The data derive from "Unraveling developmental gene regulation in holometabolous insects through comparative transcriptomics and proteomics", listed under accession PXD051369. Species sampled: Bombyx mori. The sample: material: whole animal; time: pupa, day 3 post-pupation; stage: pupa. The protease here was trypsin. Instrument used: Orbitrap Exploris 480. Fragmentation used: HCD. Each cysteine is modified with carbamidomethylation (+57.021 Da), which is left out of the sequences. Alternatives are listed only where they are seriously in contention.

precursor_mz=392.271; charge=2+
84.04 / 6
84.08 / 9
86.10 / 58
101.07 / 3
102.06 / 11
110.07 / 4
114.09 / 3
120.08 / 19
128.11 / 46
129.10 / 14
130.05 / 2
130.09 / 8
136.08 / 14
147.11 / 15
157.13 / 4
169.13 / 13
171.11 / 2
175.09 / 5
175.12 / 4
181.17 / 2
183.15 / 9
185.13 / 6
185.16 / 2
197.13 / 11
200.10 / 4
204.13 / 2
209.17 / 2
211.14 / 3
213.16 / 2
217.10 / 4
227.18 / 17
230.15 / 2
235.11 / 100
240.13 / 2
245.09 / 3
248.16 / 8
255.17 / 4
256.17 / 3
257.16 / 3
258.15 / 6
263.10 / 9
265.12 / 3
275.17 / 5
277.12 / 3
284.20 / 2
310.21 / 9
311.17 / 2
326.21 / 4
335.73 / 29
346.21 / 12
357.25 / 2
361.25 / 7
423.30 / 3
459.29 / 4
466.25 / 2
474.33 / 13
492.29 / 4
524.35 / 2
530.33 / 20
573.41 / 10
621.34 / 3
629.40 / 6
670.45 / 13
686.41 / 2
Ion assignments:
y1 +K	147.11
y2 +T	248.16
y3 +L	361.25
y4 +I	474.33
y6 +PV	670.45
y6++	335.73
b2 +LP	211.14
b3 +V	310.21
b4 +I	423.30
y1-H2O	129.10
y1-NH3	130.09
y2-H2O	230.15
a2	183.15
internal PVILT	524.35
imm. K-NH3	84.08
imm. L/I	86.10
Candidates: {"LPVILTK": 0.99}
Modified residues: none
Calculated monoisotopic mass: 782.5266 Da
Matched intensity: 34%
Bond coverage: 6 of 6